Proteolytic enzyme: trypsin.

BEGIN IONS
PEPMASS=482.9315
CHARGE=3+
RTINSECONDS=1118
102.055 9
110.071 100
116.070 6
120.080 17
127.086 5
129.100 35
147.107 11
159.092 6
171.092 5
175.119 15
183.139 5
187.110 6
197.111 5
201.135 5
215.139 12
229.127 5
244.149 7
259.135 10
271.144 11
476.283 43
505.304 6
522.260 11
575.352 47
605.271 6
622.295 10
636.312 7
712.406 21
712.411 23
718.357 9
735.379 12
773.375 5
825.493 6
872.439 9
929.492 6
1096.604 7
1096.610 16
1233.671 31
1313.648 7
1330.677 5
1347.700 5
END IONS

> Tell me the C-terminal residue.
Arginine (R).

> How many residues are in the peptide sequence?
The peptide is 13 residues long.

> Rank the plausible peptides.
VNHGDVLHVSTLR, 99%

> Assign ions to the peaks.
110.071 -> imm. H, 175.119 -> y1, 215.139 -> TL internal, 476.283 -> y4, 575.352 -> y5, 605.271 -> b6-NH3, 622.295 -> b6, 712.411 -> y6, 718.357 -> b7-NH3, 735.379 -> b7, 825.493 -> y7, 872.439 -> b8, 1096.610 -> y10, 1233.671 -> y11, 1330.677 -> y12-NH3